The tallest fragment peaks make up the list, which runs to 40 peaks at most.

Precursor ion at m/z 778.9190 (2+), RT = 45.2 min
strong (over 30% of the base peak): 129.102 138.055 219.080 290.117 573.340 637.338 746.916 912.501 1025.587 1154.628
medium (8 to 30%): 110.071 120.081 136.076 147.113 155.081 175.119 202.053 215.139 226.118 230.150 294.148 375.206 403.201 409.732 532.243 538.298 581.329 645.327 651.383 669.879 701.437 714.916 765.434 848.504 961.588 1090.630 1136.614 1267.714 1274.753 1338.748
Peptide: AM[+15.9949]ALELFKPFVM[+15.9949]K
Probability correct: 0.90
Mods: oxidation on M2 and oxidation on M12 | Formula: C73H117N15O18S2 | Precursor error: +5.9 ppm | Share of listed intensity explained: 80% | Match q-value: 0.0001 | Order not fixed by the main ion series: A1-M2, P9-V11
Identified fragments: immonium F 120.081 | y1-H2O 129.102 | y1 147.113 | b2-CH4SO 155.081 | b2 219.080 | b3-CH4SO 226.118 | y2-CH4SO 230.150 | b3 290.117 | y2 294.148 | y3-H2O 375.206 | b4 403.201 | b5 532.243 | y5-CH4SO 573.340 | b6-CH4SO 581.329 | y5 637.338 | b6 645.327 | y11 2+ 669.879 | y6-CH4SO 701.437 | precursor-CH4SO 2+ 746.916 | y6 765.434 | y7-CH4SO 848.504 | y7 912.501 | y8-CH4SO 961.588 | y8 1025.587 | y9-CH4SO 1090.630 | y9-H2O 1136.614 | y9 1154.628 | y10 1267.714 | y11-CH4SO 1274.753 | y11 1338.748

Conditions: Protein cleavage by trypsin. Instrument used: Orbitrap Exploris 480. Fragmentation used: HCD.